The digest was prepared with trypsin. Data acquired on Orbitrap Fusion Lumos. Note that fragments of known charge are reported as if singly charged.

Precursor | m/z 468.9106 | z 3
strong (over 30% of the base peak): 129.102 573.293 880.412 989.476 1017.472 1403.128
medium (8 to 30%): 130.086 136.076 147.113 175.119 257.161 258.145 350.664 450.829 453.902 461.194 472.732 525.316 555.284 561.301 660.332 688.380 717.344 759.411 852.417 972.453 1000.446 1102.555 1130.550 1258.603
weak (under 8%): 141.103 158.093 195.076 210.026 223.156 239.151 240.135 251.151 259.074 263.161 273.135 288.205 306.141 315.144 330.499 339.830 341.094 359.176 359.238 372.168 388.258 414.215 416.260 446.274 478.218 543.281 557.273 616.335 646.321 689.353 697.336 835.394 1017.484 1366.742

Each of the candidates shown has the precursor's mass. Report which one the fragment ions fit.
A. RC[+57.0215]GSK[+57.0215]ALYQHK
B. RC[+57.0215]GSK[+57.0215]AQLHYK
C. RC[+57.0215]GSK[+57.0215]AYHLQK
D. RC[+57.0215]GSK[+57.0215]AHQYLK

C, RC[+57.0215]GSK[+57.0215]AYHLQK.

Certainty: probable, 90%
Marked peaks:
mz,ion
129.102,y1-H2O
130.086,y1-NH3
136.076,immonium Y
147.113,y1
257.161,y2-H2O
258.145,y2-NH3
263.161,y4²⁺
315.144,b5-NH3²⁺
350.664,b6-NH3²⁺
359.176,b6²⁺
372.168,internal-AYH
388.258,y3
414.215,internal-YHL
461.194,b4
525.316,y4
557.273,b9-NH3²⁺
646.321,b5
688.380,y5
689.353,a6
717.344,b6
759.411,y6
852.417,a7
880.412,b7
989.476,a8
1000.446,b8-NH3
1017.472,b8
1102.555,a9
1130.550,b9
1258.603,b10